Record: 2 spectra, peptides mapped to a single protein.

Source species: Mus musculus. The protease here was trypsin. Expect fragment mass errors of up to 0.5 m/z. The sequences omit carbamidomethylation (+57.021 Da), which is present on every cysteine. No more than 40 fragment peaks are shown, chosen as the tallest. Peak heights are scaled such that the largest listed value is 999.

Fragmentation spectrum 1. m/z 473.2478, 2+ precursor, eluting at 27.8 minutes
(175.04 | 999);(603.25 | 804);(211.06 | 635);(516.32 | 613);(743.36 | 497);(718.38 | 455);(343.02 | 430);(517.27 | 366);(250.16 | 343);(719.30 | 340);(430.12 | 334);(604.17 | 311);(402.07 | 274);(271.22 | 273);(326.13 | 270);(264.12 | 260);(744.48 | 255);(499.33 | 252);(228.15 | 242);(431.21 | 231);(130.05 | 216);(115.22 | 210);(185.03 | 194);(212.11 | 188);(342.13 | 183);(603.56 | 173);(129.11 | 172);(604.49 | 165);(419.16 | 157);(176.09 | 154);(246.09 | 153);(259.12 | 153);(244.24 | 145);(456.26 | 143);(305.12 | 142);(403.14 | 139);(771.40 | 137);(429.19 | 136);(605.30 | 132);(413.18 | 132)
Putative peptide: ARDSPPFR
Confidence in the match: 99%
Peak annotations: y1 at 175.04, b2-NH3 at 211.06, b2 at 228.15, y2-NH3 at 305.12, b3-NH3 at 326.13, b3 at 343.02, y3-NH3 or a4 at 402.07, b4-NH3 at 413.18, y3 at 419.16, b4 at 430.12, y4 at 516.32, y5 at 603.25, y6 at 718.38, b7 at 771.40

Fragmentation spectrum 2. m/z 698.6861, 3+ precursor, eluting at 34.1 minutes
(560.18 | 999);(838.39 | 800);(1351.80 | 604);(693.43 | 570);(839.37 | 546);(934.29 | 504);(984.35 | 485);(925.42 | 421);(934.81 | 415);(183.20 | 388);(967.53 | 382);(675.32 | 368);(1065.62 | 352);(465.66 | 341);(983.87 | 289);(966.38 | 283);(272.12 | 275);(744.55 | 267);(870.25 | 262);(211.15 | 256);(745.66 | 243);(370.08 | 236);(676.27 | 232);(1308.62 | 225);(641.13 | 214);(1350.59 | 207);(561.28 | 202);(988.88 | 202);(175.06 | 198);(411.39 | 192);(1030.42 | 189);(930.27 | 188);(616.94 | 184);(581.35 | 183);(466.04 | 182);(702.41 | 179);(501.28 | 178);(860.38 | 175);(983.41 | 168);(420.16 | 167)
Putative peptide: KVEYSHGEVVKYDCKPR
Confidence in the match: 99%
Peak annotations: y1 at 175.06, b2-NH3 at 211.15, y2 at 272.12, b8^2+ at 465.66, y4 at 560.18, y4 isotope at 561.28, y5 at 675.32, y12^2+ or b6 at 744.55, y6 at 838.39, y6 isotope at 839.37, y14-H2O^2+ at 860.38, b8 at 930.27, y15^2+ at 934.29, y7 at 966.38, y16^2+ at 983.87, y8 at 1065.62, y11 at 1350.59

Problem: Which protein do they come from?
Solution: Complement factor H (Cfh, P06909).

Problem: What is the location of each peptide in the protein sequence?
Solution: KVEYSHGEVVKYDCKPR (645-661), ARDSPPFR (1213-1220).

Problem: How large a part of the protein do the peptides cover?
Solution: 25 of the 1234 residues, or 2%.